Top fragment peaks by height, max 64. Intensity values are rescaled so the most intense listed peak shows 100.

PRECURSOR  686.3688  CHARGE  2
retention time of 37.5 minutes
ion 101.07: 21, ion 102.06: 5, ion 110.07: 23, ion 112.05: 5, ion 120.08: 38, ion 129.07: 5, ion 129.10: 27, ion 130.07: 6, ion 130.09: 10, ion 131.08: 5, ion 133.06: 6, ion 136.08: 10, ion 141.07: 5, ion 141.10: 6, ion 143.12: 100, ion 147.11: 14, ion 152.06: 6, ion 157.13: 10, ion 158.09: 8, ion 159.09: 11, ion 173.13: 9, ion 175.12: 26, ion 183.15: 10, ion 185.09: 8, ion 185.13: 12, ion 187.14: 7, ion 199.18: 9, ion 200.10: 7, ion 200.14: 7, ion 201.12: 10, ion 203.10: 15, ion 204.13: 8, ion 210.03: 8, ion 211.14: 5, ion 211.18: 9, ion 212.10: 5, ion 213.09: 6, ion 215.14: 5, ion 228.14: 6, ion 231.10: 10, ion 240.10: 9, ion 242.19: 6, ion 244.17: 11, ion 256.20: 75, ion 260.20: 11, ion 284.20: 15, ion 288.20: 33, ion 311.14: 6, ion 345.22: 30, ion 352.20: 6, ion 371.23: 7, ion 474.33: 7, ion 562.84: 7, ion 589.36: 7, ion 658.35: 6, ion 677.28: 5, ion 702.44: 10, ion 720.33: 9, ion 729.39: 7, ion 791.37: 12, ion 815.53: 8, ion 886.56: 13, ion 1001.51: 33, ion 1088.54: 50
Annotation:
102.06,immonium E
143.12,a1
157.13,internal IA-CO
158.09,y1-NH3
173.13,internal IS-CO
175.12,y1
183.15,internal PI-CO
185.09,internal SP
185.13,internal IA
201.12,internal IS
211.14,internal PI
256.20,a2
284.20,b2
288.20,y2
345.22,y3
371.23,b3
720.33,y6
791.37,y7
1001.51,y9
1088.54,y10
Interpretation: [Carbamidomethyl]-LISPIAMEDGLR
Certainty: moderate, 65%
Close rivals: none found
Observed mass: 1370.723 Da

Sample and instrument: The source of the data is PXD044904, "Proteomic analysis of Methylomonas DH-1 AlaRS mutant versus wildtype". Organism(s): Methylomonas sp. Sample conditions: strain: DH-1; material: cells; medium: nitrate mineral salts medium with 20% methane. For digestion, trypsin was used. The measurements used Q Exactive Plus as the mass spectrometer and HCD for fragmentation.